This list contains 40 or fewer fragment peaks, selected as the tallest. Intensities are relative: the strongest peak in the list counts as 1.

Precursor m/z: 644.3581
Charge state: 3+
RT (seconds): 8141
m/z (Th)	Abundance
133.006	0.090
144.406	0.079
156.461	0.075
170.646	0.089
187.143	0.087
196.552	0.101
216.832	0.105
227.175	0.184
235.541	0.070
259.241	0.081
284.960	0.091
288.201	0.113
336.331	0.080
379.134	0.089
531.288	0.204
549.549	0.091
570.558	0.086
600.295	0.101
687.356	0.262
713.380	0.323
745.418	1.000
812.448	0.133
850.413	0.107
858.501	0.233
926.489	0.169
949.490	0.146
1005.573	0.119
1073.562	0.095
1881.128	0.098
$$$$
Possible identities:
* KLDADGLVNFITINEIR (prob. 99%)
PTMs: none
Formula: C86H143N23O27
Bond coverage: 8 of 16
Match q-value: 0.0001
Protein match: Endoplasmic reticulum resident protein 27 (erp27, A0A671YHN1)
Position in protein: 109-125
Species: Sparus aurata
Observed mass: 1930.052 Da
Stretches of unproven order: K1-G6, T12-I13, N14-E15, I16-R17
Peak labels: 288.201 y2; 531.288 y4; 745.418 y6; 858.501 y7; 1005.573 y8; 600.295 b6; 713.380 b7; 812.448 b8; 926.489 b9; 1073.562 b10

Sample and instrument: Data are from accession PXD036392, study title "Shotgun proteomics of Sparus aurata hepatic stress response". Sample source (organism): Sparus aurata. Sample conditions: material: liver; trial: overcrowding; time: 54 days. Digestion: trypsin. The instrument in this experiment was Q Exactive.